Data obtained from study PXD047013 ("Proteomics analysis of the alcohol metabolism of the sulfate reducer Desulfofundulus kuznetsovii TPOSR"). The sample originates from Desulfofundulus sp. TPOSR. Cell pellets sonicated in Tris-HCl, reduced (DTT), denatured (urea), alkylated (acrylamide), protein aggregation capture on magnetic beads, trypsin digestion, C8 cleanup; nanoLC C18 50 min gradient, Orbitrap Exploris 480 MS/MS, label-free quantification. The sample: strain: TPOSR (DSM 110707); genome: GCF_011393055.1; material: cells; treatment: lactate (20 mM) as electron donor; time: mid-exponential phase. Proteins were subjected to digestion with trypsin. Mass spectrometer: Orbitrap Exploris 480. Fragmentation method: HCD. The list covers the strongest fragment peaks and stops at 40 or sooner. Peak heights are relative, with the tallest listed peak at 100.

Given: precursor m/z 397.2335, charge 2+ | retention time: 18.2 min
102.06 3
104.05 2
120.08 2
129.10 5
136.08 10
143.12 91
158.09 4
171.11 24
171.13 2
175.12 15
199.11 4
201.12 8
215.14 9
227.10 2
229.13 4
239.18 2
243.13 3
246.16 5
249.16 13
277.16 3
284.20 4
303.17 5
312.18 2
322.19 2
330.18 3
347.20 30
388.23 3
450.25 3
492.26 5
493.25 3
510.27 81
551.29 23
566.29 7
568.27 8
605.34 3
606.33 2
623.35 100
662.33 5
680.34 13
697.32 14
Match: LGISFTR, more likely than not
Neutral mass: 792.452 Da
Matched peaks: y5 at 623.35, a2 at 143.12, y4 at 510.27, b2 at 171.11, y1 at 175.12, internal-IS at 201.12, y5-H2O++ at 303.17, y4-H2O at 492.26, b3 at 284.20, y1-NH3 at 158.09, y4-NH3 at 493.25, y5-H2O at 605.34, precursor-H2O++ at 388.23, y5++ at 312.18, Imm-F at 120.08, y5-NH3 at 606.33